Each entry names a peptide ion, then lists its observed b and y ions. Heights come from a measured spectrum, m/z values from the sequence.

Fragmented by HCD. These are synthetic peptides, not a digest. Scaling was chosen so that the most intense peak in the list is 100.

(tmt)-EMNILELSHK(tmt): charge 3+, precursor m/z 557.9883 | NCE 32
257.171 59 y2 2+
300.687 43 y3 2+
357.229 25 y4 2+
376.276 69 y1
421.750 11 y5 2+
478.292 5 y6 2+
490.253 7 b2
513.335 68 y2
600.367 83 y3
604.296 62 b3
648.845 2 b9 2+
657.376 3 y9 2+
713.451 30 y4
717.380 100 b4
830.464 38 b5
842.493 30 y5
955.577 6 y6
959.507 72 b6
1072.591 14 b7
1159.623 15 b8
1182.704 2 y8

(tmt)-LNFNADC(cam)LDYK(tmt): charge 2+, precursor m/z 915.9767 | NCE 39
343.254 47 b1
376.276 42 y1
457.297 42 b2
539.339 100 y2
604.366 14 b3
654.366 15 y3
718.409 20 b4
767.450 6 y4
789.446 8 b5
904.473 25 b6
927.481 18 y5
1042.508 6 y6
1064.503 7 b7
1113.545 6 y7
1177.587 3 b8
1227.588 6 y8
1292.614 19 b9
1374.656 3 y9
1455.678 2 b10
1488.699 4 y10

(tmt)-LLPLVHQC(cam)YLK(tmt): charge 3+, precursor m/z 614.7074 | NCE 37
343.254 61 b1
376.276 71 y1
451.805 19 b6 2+
456.338 84 b2
470.760 2 y5 2+
489.360 46 y2
515.834 19 b7 2+
539.289 22 y6 2+
553.391 12 b3
588.823 3 y7 2+
595.849 10 b8 2+
652.423 43 y3
666.475 94 b4
677.381 2 b9 2+
693.892 11 y9 2+
750.434 4 y10 2+
765.544 100 b5
812.454 76 y4
902.602 10 b6
940.512 38 y5
1077.571 13 y6
1386.776 2 y9

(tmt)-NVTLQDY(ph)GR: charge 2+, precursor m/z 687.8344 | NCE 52
175.119 59 y1
232.140 13 y2
344.213 100 b1
443.282 42 b2
475.170 39 y3
544.329 34 b3
590.197 5 y4
657.413 6 b4
785.472 1 b5
831.340 1 y6
900.499 3 b6

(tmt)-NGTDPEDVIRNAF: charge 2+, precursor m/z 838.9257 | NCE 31
344.213 7 b1
502.282 3 b3
507.267 2 y4
617.309 100 b4
663.846 10 b10 2+
719.420 24 y6
720.868 3 b11 2+
756.386 12 b12 2+
834.447 6 y7
843.405 5 b6
958.432 18 b7
1057.500 6 b8
1060.542 80 y9
1170.584 3 b9
1333.638 4 y12

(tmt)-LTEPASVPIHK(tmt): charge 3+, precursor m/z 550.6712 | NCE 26
257.171 33 y2 2+
313.713 3 y3 2+
343.254 2 b1
362.239 100 y4 2+
376.276 15 y1
411.774 6 y5 2+
513.335 30 y2
539.335 6 y8 2+
573.345 17 b3
626.419 8 y3
637.869 4 b10 2+
654.380 1 y10 2+
723.471 53 y4
741.434 8 b5
822.540 1 y5
828.466 29 b6
927.535 48 b7
1137.672 5 b9

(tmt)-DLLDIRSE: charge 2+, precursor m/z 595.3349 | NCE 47
148.060 9 y1
235.092 11 y2
345.197 63 b1
391.194 10 y3
458.281 49 b2
504.278 100 y4
571.365 25 b3
619.305 4 y5
686.392 97 b4
732.389 2 y6
799.476 3 b5
845.473 9 y7

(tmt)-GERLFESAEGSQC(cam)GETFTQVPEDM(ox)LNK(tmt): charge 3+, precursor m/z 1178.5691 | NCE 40
286.671 6 b3 2+
376.276 94 y1
416.234 17 b2
416.748 6 b5 2+
490.319 100 y2
546.284 23 y7 2+
572.335 23 b3
603.403 46 y3
624.825 37 b9 2+
653.335 23 b10 2+
696.852 23 b11 2+
750.438 11 y4
760.881 49 b12 2+
832.488 6 b5
840.896 31 b13 2+
865.465 9 y5
869.407 46 b14 2+
933.928 94 b15 2+
961.530 31 b6
984.452 46 b16 2+
1048.562 11 b7
1057.986 17 b17 2+
1091.560 63 y7
1108.510 14 b18 2+
1119.600 17 b8
1172.539 9 b19 2+
1248.642 34 b9
1305.664 17 b10
1392.696 17 b11
1520.754 14 b12

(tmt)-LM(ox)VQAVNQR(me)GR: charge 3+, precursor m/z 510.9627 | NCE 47
175.119 41 y1
201.632 2 y3 2+
232.140 39 y2
265.662 4 y4 2+
322.683 5 y5 2+
343.254 100 b1
372.217 6 y6 2+
407.736 8 y7 2+
471.765 13 y8 2+
490.290 54 b2
521.299 21 y9 2+
530.316 5 y4
589.358 12 b3
644.359 9 y5
717.417 8 b4
743.427 6 y6
788.454 3 b5
814.464 7 y7
942.523 7 y8

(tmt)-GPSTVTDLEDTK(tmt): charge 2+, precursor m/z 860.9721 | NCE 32
287.192 25 b1
376.276 62 y1
477.323 100 y2
572.324 12 b4
592.350 12 y3
671.393 25 b5
834.477 38 y5
887.467 50 b7
1050.552 25 y7
1129.594 12 b9
1244.621 50 b10

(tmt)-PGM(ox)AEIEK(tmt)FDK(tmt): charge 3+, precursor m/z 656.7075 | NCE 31
376.276 100 y1
384.244 5 b2
491.303 15 y2
498.318 47 y4 2+
531.280 8 b3
562.839 11 y5 2+
619.381 41 y6 2+
638.371 27 y3
665.876 13 b8 2+
683.903 15 y7 2+
719.421 33 y8 2+
731.360 11 b5
739.410 14 b9 2+
792.939 7 y9 2+
796.923 64 b10 2+
821.450 7 y10 2+
844.444 5 b6
973.486 12 b7